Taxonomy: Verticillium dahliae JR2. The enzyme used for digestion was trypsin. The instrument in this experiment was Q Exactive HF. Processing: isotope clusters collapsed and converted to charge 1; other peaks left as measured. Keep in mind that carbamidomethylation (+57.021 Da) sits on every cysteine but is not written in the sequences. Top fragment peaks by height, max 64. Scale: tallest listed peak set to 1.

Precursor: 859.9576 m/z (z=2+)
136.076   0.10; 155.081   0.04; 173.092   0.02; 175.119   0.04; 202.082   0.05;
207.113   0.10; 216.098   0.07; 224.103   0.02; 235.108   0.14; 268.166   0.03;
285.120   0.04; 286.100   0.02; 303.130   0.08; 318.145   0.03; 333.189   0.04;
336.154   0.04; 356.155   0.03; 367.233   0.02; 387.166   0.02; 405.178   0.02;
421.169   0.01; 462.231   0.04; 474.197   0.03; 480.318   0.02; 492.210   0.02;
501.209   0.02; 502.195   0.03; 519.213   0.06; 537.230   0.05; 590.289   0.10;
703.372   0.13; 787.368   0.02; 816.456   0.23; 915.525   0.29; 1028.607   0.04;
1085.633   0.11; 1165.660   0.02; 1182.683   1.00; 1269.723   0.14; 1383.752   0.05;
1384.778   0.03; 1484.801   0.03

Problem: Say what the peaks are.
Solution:
175.119,y1
333.189,y3
462.231,y4
590.289,y5
703.372,y6
816.456,y7
915.525,y8
1028.607,y9
1085.633,y10
1182.683,y11
1269.723,y12
1383.752,y13
1484.801,y14
235.108,b2
336.154,b3
537.230,b5
1165.660,y11-17
318.145,b3-18
787.368,b8-17
207.113,a2
155.081,int(PG)
173.092,int(AT)
202.082,int(NS)
216.098,int(TN)
268.166,int(PGI)
285.120,int(TNS-18)
303.130,int(TNS)
356.155,int(NSPG)
367.233,int(PGIV)
480.318,int(PGIVL)
136.076,immonium Y

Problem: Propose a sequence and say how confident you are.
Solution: YATNSPGIVLLQESAR (99%)

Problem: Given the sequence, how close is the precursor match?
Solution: Theoretical m/z = 859.9572, thus error = +0.4 ppm.